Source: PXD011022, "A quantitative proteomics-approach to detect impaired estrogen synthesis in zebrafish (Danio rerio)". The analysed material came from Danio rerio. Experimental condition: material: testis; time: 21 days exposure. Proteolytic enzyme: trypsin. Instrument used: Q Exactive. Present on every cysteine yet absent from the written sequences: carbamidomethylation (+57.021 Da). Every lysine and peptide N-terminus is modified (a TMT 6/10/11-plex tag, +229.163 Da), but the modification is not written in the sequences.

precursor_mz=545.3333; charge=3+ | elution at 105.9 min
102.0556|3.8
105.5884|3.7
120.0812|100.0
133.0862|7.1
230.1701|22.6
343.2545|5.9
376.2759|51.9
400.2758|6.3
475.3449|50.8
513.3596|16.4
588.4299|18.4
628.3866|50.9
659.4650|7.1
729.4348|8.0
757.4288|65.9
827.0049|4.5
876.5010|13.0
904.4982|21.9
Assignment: IGIDEFAALVK, 99%
Chemical formula: C71[13C]8H130N14[15N]2O20; Monoisotopic mass: 1632.9856 Da; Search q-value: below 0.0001; Protein: Parvalbumin (pvalb4, Q6IMW7); Residues: 98-108; Taxon: Danio rerio
Matched peaks: 102.0556 imm E, 120.0812 imm F, 230.1701 cleaved tag, 343.2545 b1+, 376.2759 y1+, 400.2758 b2+, 475.3449 y2+, 513.3596 b3+, 588.4299 y3+, 628.3866 b4+, 659.4650 y4+, 729.4348 a5+, 757.4288 b5+, 876.5010 a6+, 904.4982 b6+